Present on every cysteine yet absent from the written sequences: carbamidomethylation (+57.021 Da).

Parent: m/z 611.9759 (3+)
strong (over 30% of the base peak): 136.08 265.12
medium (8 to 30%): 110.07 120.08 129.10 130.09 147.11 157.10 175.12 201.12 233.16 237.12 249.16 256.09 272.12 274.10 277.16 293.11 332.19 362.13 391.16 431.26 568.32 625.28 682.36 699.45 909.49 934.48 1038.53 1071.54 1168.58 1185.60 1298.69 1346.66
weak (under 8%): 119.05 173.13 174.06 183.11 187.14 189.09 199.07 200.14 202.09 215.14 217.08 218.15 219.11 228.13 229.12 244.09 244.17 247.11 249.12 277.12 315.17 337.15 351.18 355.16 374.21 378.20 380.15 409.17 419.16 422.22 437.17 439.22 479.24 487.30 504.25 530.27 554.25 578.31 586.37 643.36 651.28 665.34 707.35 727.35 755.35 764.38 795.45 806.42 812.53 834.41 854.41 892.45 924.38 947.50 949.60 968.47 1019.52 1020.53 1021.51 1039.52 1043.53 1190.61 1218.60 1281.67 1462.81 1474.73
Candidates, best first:
1. VGDTYLFENLNHVNAK 99%
Modifications: none; Molecular formula: C82H124N22O26; Monoisotopic mass: 1832.9057 Da; Error: +0.1 ppm; Bonds covered: 13 of 15; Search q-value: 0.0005; Residues the ladder does not order: V1-G2, T4-Y5
Marked peaks: y1+ +K 147.11, y2+ +A 218.15, y3+ +N 332.19, y4+ +V 431.26, y5+ +H 568.32, y6+ +N 682.36, y7+ +L 795.45, y8+ +N 909.49, y9+ +E 1038.53, y10+ +F 1185.60, y11+ +L 1298.69, b2+ +VG 157.10, b3+ +D 272.12, y1-NH3+ 130.09, y2-H2O+ 200.14, y2-NH3+ 201.12, y3-NH3+ 315.17, y6-NH3+ 665.34, y9-H2O+ 1020.53, y9-NH3+ 1021.51, y10-NH3+ 1168.58, y11-NH3+ 1281.67, b4-H2O+ 355.16, a2+ 129.10, int(DT-CO) 189.09, int(DT-H2O) 199.07, int(DT) 217.08, int(NL) 228.13, int(TY-CO) 237.12, int(EN) 244.09, int(TY-H2O) 247.11, int(FE-CO) 249.12, int(YL-CO) 249.16, int(GDT-H2O) 256.09, int(TY) 265.12, int(GDT) 274.10, int(FE) 277.12, int(YL) 277.16, int(NHV) 351.18, int(DTY-H2O) 362.13, int(TYL) 378.20, int(DTY) 380.15, int(FEN) 391.16, int(HVNA) 422.22, int(GDTY) 437.17, int(NLNH) 479.24, int(LFEN) 504.25, immonium H 110.07, immonium F 120.08, immonium Y 136.08

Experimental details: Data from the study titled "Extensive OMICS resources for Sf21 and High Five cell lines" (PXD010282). Species listed for the study: Spodoptera frugiperda and Trichoplusia ni. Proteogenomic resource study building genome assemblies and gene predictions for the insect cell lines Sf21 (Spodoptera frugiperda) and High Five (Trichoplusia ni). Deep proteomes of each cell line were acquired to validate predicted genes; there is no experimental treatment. The proteins were cleaved with trypsin. Fragment m/z values are singly charged equivalents where a charge could be assigned, and as recorded otherwise.